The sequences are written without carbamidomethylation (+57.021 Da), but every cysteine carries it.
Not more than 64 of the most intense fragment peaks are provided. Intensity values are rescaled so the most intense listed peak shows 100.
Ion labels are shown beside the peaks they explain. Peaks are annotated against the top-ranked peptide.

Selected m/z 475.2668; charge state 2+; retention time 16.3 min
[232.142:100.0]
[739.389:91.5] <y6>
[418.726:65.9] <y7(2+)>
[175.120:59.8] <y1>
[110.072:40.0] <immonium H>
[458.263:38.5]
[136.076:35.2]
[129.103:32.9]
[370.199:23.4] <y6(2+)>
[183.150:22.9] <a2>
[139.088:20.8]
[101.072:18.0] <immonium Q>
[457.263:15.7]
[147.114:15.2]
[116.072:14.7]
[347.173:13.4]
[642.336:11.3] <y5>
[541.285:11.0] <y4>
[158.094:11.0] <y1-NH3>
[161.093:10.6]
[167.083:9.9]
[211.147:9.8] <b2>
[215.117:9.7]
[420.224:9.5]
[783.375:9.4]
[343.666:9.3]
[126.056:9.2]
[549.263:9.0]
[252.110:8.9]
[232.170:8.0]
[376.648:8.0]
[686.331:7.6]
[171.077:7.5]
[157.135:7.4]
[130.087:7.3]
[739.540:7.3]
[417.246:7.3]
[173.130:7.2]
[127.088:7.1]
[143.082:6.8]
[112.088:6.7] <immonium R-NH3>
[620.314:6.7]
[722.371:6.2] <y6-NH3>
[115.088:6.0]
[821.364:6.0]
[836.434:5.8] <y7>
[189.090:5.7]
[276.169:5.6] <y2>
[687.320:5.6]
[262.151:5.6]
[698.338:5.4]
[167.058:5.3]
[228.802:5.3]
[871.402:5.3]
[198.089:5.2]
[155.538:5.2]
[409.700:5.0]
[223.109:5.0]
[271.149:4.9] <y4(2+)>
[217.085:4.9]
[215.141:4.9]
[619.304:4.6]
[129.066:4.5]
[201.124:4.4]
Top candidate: IPPTHQTR, very strong
Monoisotopic mass: 948.5141 Da | Mass error: +5.2 ppm | Explained intensity: 42% | Bond coverage: 6 of 7 | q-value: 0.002 | From protein: Egg-specific protein (693022, Q17219) | Position in protein: 221-228 | Observed mass: 948.519 Da | Residues the ladder does not order: H5-Q6

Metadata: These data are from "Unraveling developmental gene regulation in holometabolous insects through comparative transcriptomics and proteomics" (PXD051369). This one is from Bombyx mori. The proteins had been digested by trypsin. The mass spectrometer used was Orbitrap Exploris 480, with HCD as the fragmentation method.